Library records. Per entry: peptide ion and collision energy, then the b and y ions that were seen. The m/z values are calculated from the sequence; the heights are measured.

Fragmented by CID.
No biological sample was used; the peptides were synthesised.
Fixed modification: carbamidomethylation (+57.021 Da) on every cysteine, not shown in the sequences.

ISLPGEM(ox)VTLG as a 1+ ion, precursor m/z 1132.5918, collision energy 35
389.239 , 1 "y4"
411.260 , 2 "b4"
468.282 , 2 "b5"
536.275 , 16 "y5"
597.324 , 9 "b6"
665.317 , 6 "y6"
722.339 , 1 "y7"
744.360 , 153 "b7"
819.392 , 999 "y8"
843.428 , 139 "b8"
932.476 , 289 "y9"
944.476 , 144 "b9"
1019.508 , 7 "y10"
1057.560 , 384 "b10"

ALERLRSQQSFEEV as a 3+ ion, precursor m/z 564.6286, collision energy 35
185.128 , 1 "b2"
247.129 , 15 "y2"
292.182 , 4 "b5^2"
314.171 , 1 "b3"
370.232 , 3 "b6^2"
376.171 , 5 "y3"
470.272 , 1 "b4"
477.778 , 5 "b8^2"
523.240 , 4 "y4"
541.807 , 25 "b9^2"
555.265 , 10 "y9^2"
585.323 , 13 "b10^2"
610.272 , 3 "y5"
658.857 , 40 "b11^2"
689.857 , 1 "y11^2"
723.378 , 159 "b12^2"
738.330 , 1 "y6"
739.457 , 1 "b6"
754.379 , 6 "y12^2"
787.900 , 999 "b13^2"
826.489 , 1 "b7"
866.389 , 1 "y7"
953.421 , 1 "y8"
954.548 , 1 "b8"

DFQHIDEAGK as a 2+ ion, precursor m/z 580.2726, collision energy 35
204.134 , 57 "y2"
260.124 , 1 "y5^2"
263.103 , 79 "b2"
275.171 , 188 "y3"
321.156 , 1 "b5^2"
385.196 , 122 "y7^2"
391.161 , 63 "b3"
404.214 , 251 "y4"
443.190 , 3 "b7^2"
449.225 , 90 "y8^2"
478.709 , 4 "b8^2"
507.220 , 5 "b9^2"
519.241 , 406 "y5"
522.759 , 618 "y9^2"
528.220 , 336 "b4"
632.325 , 474 "y6"
641.304 , 251 "b5"
756.331 , 300 "b6"
769.384 , 999 "y7"
885.374 , 239 "b7"
897.442 , 94 "y8"
956.411 , 154 "b8"
1013.432 , 109 "b9"
1044.511 , 1 "y9"

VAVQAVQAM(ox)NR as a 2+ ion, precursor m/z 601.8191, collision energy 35
171.113 , 17 "b2"
175.119 , 45 "y1"
270.181 , 104 "b3"
289.162 , 116 "y2"
318.150 , 11 "y5^2"
367.684 , 13 "y6^2"
398.240 , 217 "b4"
403.203 , 2 "y7^2"
436.197 , 293 "y3"
467.232 , 256 "y8^2"
469.277 , 429 "b5"
507.234 , 706 "y4"
516.766 , 681 "y9^2"
552.285 , 66 "y10^2"
568.345 , 476 "b6"
635.293 , 999 "y5"
696.404 , 275 "b7"
734.361 , 787 "y6"
767.441 , 155 "b8"
805.398 , 719 "y7"
914.476 , 98 "b9"
933.457 , 323 "y8"
1028.519 , 38 "b10"
1032.526 , 40 "y9"
1103.563 , 7 "y10"

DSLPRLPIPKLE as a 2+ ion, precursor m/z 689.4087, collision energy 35
203.066 , 2 "b2"
261.145 , 29 "y2"
316.150 , 4 "b3"
389.239 , 19 "y3"
390.224 , 4 "b7^2"
405.260 , 1 "y7^2"
413.203 , 3 "b4"
446.766 , 4 "b8^2"
486.292 , 449 "y4"
495.293 , 22 "b9^2"
531.837 , 110 "y9^2"
559.340 , 20 "b10^2"
569.304 , 20 "b5"
588.379 , 26 "y10^2"
599.376 , 3 "y5"
615.882 , 466 "b11^2"
631.895 , 232 "y11^2"
682.388 , 38 "b6"
696.429 , 9 "y6"
779.441 , 7 "b7"
809.513 , 13 "y7"
892.525 , 999 "b8"
965.614 , 8 "y8"
989.578 , 10 "b9"
1062.667 , 81 "y9"
1117.673 , 82 "b10"
1175.751 , 3 "y10"
1230.757 , 2 "b11"

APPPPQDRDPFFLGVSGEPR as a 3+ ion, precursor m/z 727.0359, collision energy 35
266.150 , 7 "b3"
272.172 , 57 "y2"
273.138 , 8 "y5^2"
351.182 , 2 "y7^2"
363.203 , 4 "b4"
401.214 , 11 "y3"
430.225 , 1 "b8^2"
458.236 , 49 "y4"
460.255 , 2 "b5"
481.259 , 8 "y9^2"
487.738 , 6 "b9^2"
536.265 , 3 "b10^2"
545.268 , 75 "y5"
588.314 , 4 "b6"
603.319 , 26 "y11^2"
644.336 , 26 "y6"
660.833 , 3 "y12^2"
683.333 , 53 "b12^2"
701.358 , 110 "y7"
703.341 , 163 "b7"
738.883 , 14 "y13^2"
739.875 , 86 "b13^2"
768.386 , 34 "b14^2"
796.397 , 6 "y14^2"
814.442 , 31 "y8"
817.920 , 91 "b15^2"
859.442 , 8 "b8"
861.436 , 90 "b16^2"
889.947 , 12 "b17^2"
954.468 , 112 "b18^2"
961.510 , 14 "y9"
974.469 , 15 "b9"
1002.994 , 5 "b19^2"
1006.005 , 999 "y18^2"
1108.579 , 4 "y10"
1205.631 , 33 "y11"
1218.590 , 2 "b11"
1365.659 , 2 "b12"
1476.759 , 2 "y13"
1535.764 , 1 "b14"
1591.786 , 1 "y14"

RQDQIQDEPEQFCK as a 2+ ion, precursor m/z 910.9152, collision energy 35
285.167 , 23 "b2"
307.143 , 72 "y2"
400.194 , 248 "b3"
442.715 , 4 "b7^2"
454.212 , 121 "y3"
469.208 , 16 "y7^2"
528.253 , 66 "b4"
555.762 , 2 "b9^2"
582.270 , 130 "y4"
620.284 , 11 "b10^2"
641.337 , 110 "b5"
684.313 , 11 "b11^2"
711.313 , 32 "y5"
711.322 , 32 "y11^2"
757.847 , 56 "b12^2"
769.395 , 170 "b6"
808.366 , 642 "y6"
884.422 , 999 "b7"
937.408 , 334 "y7"
1013.465 , 741 "b8"
1052.435 , 90 "y8"
1110.517 , 20 "b9"
1180.494 , 33 "y9"
1239.560 , 265 "b10"
1293.578 , 28 "y10"
1367.619 , 157 "b11"
1421.637 , 101 "y11"
1514.687 , 113 "b12"
1536.663 , 32 "y12"
1664.722 , 4 "y13"
1674.718 , 21 "b13"

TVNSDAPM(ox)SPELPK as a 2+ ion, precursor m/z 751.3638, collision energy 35
244.166 , 143 "y2"
315.166 , 33 "b3"
357.250 , 39 "y3"
402.198 , 29 "b4"
409.210 , 4 "y7^2"
457.736 , 6 "y8^2"
486.292 , 5 "y4"
493.255 , 2 "y9^2"
517.225 , 156 "b5"
550.768 , 14 "y10^2"
583.345 , 220 "y5"
588.262 , 185 "b6"
594.284 , 10 "y11^2"
651.306 , 661 "y12^2"
670.377 , 97 "y6"
685.315 , 9 "b7"
700.840 , 14 "y13^2"
817.412 , 18 "y7"
832.351 , 44 "b8"
914.465 , 999 "y8"
919.383 , 96 "b9"
985.502 , 410 "y9"
1016.435 , 4 "b10"
1100.529 , 124 "y10"
1145.478 , 45 "b11"
1187.561 , 100 "y11"
1258.562 , 348 "b12"
1301.604 , 128 "y12"
1355.615 , 3 "b13"